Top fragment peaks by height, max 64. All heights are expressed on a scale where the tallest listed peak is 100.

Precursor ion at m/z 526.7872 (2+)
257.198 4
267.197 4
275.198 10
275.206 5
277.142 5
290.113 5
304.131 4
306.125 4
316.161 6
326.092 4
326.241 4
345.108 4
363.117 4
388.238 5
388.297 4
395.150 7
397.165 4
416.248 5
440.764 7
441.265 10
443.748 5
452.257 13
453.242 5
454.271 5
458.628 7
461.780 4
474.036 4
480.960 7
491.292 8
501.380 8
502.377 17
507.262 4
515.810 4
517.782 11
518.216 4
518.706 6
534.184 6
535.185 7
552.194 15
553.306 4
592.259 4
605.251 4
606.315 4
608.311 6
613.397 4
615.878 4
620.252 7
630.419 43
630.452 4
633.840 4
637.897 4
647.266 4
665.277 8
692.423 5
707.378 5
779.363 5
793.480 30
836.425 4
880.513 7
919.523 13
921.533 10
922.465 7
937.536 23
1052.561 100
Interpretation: DGSYELIKK, probability 99%
Precursor mass error: +4.6 ppm
Backbone bonds with an ion: 7 of 8
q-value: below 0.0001
Protein: Protein BatD (SAMN05444388_10997, A0A1M5S3V5)
Residues: 76-84
Stretches of unproven order: none
Assignments: y2-H2O (257.198), y2 (275.206), y6-H2O²⁺ (388.238), y3 (388.297), y7²⁺ (440.764), y4 (501.380), precursor-H2O²⁺ (517.782), b5-H2O (534.184), b5 (552.194), y5-NH3 (613.397), y5 (630.419), b6-H2O (647.266), b6 (665.277), y6 (793.480), y7 (880.513), y8-H2O (919.523), y8 (937.536), precursor (1052.561)

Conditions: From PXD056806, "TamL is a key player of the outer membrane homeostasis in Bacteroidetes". Taxon: Flavobacterium johnsoniae. Recorded for this sample: medium: CYE medium. The peptides come from proteins digested with trypsin. Measured on timsTOF Pro.